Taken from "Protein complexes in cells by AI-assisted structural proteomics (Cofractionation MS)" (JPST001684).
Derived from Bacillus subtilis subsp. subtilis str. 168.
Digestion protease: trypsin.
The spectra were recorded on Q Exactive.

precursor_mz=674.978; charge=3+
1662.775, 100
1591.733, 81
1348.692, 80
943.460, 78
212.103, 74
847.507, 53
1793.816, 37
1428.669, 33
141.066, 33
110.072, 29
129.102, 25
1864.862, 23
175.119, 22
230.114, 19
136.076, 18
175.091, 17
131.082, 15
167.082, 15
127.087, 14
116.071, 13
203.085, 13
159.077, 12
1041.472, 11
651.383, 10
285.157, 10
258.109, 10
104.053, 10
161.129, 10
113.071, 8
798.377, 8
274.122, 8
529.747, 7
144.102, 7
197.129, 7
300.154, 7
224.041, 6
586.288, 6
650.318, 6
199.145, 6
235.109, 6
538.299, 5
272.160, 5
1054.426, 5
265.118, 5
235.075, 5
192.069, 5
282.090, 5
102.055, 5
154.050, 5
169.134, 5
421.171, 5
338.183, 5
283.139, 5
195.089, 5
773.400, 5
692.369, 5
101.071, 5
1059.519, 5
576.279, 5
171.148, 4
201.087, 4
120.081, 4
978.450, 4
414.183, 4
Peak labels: nothing assigned
Putative peptide: not identified
Neutral mass: 2021.912 Da